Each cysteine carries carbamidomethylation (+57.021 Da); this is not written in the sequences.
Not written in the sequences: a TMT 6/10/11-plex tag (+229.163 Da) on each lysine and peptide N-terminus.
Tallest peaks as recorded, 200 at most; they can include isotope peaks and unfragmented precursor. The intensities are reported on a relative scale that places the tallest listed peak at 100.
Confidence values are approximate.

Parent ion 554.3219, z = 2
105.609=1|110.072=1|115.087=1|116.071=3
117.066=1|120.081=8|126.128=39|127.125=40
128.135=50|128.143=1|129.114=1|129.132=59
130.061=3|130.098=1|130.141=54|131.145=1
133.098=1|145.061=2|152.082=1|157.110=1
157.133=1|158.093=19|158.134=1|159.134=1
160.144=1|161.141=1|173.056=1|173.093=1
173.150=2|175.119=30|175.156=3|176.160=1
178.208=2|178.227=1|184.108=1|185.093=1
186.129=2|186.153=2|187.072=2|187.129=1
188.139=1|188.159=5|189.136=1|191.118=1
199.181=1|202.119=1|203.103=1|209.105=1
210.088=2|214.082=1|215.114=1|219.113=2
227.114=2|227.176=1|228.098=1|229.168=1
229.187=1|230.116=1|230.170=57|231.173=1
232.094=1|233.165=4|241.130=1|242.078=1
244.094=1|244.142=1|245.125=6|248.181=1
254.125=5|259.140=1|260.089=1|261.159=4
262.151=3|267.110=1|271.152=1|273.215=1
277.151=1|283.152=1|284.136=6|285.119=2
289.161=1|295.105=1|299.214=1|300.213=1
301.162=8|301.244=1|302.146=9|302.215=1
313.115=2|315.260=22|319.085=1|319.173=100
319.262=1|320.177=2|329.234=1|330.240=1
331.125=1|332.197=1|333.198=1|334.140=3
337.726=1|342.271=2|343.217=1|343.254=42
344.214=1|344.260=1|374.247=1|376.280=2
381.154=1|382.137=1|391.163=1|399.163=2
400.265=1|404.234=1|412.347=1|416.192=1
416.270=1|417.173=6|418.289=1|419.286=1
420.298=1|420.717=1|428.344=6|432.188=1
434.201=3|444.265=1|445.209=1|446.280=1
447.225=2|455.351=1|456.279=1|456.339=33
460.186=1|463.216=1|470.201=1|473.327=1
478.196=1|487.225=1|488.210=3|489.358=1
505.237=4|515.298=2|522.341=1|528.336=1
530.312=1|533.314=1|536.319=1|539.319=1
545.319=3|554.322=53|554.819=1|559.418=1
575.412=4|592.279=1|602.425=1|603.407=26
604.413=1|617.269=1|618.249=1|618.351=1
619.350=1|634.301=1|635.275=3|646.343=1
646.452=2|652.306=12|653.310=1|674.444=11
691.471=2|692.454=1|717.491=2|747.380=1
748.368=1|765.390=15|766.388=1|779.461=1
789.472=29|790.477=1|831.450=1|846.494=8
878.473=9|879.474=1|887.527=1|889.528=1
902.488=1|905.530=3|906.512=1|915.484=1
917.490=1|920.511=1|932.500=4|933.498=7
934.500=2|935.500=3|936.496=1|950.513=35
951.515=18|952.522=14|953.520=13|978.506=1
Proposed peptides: {"LIFADGSR": 0.99}
Formula: C47[13C]4H83N12[15N]O14
Share of listed intensity explained: 77%
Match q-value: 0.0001
Protein's organism: Mus musculus
Fragment matches:
319.173  y3
129.132  reporter ion
230.170  intact tag
130.141  reporter ion
554.322  precursor++
128.135  reporter ion
343.254  b1
127.125  reporter ion
126.128  reporter ion
456.339  b2
175.119  y1
789.472  b5
603.407  b3
315.260  a1
158.093  y1-NH3
765.390  y7
652.306  y6
674.444  b4
302.146  y3-NH3
120.081  imm. F
846.494  b6
301.162  y3-H2O
428.344  a2
417.173  y4-NH3
245.125  y2-NH3
505.237  y5
575.412  a3
261.159  IF internal
233.165  IF-CO internal
635.275  y6-NH3
334.140  FAD internal
488.210  y5-NH3
434.201  y4
545.319  precursor-H2O++
262.151  y2
145.061  GS internal
219.113  FA internal
646.452  a4
320.177  y3 isotope
447.225  IFAD internal
187.072  AD internal
191.118  FA-CO internal
260.089  DGS internal
554.819  precursor++ isotope
231.173  intact tag isotope
157.110  y1-H2O
391.163  FADG internal
332.197  IFA internal
331.125  ADGS internal
748.368  y7-NH3
244.094  ADG internal
173.056  DG internal
242.078  DGS-H2O internal
747.380  y7-H2O
128.143  reporter ion
790.477  b5 isotope
129.114  imm. R
131.145  reporter ion
634.301  y6-H2O
766.388  y7 isotope
604.413  b3 isotope
244.142  y2-H2O
416.192  y4-H2O
117.066  GS-CO internal
653.310  y6 isotope
344.260  b1 isotope
487.225  y5-H2O

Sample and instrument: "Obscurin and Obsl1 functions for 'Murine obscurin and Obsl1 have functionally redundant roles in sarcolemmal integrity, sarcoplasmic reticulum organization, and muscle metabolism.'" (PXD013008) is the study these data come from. organism=Mus musculus. Whole muscle lysed, acto-myosin removed by precipitation, trypsin digest, isobaric TMT labelling, pooled and fractionated by high pH reverse phase; nano UPLC C18 on Orbitrap with HCD and EThcD fragmentation. Recorded for this sample: run type: fraction series; material: soleus muscle. Proteolysis: trypsin. Setup: LTQ Orbitrap Elite, HCD.